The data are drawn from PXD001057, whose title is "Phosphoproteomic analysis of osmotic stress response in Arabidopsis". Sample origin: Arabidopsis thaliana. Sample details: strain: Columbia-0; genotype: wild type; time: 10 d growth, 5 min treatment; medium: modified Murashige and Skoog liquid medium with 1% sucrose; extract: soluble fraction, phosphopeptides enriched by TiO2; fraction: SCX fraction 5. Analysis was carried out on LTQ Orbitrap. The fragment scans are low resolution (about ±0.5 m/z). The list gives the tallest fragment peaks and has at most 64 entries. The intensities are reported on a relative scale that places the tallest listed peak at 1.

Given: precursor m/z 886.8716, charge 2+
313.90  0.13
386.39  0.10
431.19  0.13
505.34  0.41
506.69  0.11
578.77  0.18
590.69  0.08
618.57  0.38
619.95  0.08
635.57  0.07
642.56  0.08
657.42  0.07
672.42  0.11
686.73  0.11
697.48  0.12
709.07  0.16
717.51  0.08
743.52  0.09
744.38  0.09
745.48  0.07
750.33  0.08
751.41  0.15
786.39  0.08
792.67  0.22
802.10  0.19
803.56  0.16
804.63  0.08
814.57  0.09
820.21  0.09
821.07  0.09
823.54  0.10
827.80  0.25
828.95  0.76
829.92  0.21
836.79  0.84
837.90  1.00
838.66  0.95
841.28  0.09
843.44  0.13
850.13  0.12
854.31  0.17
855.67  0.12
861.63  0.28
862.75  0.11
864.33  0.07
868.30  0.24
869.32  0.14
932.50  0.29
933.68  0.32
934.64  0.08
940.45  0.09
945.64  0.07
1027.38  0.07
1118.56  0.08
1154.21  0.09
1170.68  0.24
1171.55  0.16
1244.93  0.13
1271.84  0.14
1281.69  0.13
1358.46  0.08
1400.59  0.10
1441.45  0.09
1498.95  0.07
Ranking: {"SNDNGS(ph)GEAGSVITEQK": 0.70, "S(ph)NDNGSGEAGSVITEQK": 0.30}
Protein match: Cyclin-T1-4 (CYCT1-4, Q8GYM6) | Position in protein: 321-337 | Organism: Arabidopsis thaliana | Observed mass: 1771.729 Da
Labelled peaks, assuming the first:
parent-H3PO4^2	837.90
y(4)	505.34
y(5)	618.57
y(9)	932.50
y(8)	861.63
b(13)-H3PO4	1170.68
b(13)-H3PO4 M+1	1171.55
b(4)	431.19
y(16)^2 or y(8)-H2O	843.44
y(8) M+1	862.75
b(15)-H3PO4	1400.59
b(8)-H3PO4	743.52
b(8)	841.28
y(11)	1118.56
y(6)	717.51